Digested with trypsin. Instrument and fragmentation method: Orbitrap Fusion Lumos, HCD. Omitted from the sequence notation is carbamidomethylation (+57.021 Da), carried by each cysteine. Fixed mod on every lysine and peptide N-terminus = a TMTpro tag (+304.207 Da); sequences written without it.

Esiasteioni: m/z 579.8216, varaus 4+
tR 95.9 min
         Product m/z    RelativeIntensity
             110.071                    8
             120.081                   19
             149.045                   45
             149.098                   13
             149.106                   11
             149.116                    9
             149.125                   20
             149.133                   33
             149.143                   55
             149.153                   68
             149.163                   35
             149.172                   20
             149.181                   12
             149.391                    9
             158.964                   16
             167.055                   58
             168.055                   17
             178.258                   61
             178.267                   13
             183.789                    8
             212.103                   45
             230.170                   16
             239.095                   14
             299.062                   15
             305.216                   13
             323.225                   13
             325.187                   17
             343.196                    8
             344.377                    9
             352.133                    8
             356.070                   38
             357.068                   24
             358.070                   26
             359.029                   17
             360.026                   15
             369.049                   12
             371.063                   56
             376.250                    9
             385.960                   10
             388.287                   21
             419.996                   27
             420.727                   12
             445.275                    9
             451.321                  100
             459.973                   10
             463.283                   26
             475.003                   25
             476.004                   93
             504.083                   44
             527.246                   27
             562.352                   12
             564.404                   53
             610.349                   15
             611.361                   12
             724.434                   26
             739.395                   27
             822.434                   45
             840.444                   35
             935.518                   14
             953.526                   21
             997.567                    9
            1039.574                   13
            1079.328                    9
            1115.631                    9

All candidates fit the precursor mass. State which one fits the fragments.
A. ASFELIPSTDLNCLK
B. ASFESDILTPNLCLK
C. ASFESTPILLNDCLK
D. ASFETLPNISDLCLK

Option D: ASFETLPNISDLCLK. The b and y ion matches total 7 for A, 7 for B, 7 for C and 10 for D.

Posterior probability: 0.90
Assignments: {"y1 +K": 451.32, "y2 +L": 564.40, "y3 +C": 724.43, "y6 +SDL": 1039.57, "b1 +A": 376.25, "b2 +S": 463.28, "b3 +F": 610.35, "b4 +E": 739.40, "b5 +T": 840.44, "b6 +L": 953.53, "b2-H2O": 445.28, "b5-H2O": 822.43, "b6-H2O": 935.52, "int. LPN": 325.19, "int. PNISD": 527.25, "immonium F": 120.08, "cleaved tag": 305.22}